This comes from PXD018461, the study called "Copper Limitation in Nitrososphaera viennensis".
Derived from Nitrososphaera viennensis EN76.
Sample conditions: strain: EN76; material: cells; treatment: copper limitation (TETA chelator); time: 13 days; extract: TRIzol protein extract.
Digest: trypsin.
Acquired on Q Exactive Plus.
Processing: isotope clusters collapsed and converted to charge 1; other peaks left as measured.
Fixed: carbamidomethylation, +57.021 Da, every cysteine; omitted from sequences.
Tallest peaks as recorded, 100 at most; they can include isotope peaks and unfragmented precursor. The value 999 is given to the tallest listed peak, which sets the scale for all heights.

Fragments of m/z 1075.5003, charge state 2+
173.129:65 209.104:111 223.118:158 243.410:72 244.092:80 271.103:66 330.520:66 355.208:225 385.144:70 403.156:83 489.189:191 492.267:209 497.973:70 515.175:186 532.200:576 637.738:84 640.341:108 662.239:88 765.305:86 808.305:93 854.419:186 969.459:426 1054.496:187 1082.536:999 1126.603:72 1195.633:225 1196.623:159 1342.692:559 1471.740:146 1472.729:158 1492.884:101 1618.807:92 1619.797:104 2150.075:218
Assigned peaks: y3 +HAK 355.21, y4 +H 492.27, y7 +NTF 854.42, y8 +D 969.46, y9 +L 1082.54, y10 +I 1195.63, y11 +F 1342.69, y12 +E 1471.74, y13 +F 1618.81, b4 403.16, b5 +E 532.20, b7 +FE 808.31, b3-H2O 271.10, b4-H2O 385.14, b5-NH3 515.18, b6-NH3 662.24, int(HA) 209.10, int(NE) 244.09, y13 M+1 1619.80
Putative IDs:
* [+43.0058]-SGTNEFEFILDNTFHHAK - good, 85%
Mods: carbamylation on the N-terminus
Formula: C96H136N26O31
Theoretical neutral mass: 2148.9865 Da
Precursor mass error: -0.2 ppm
Backbone bonds with an ion: 10 of 17
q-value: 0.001
Protein: Biotin carboxyl carrier protein of putative acetyl-CoA/ propionyl-CoA carboxylase (accA, A0A060HPY2)
Organism: Nitrososphaera viennensis
Order not fixed by the main ion series: S1-N4, N12-F14, H16-K18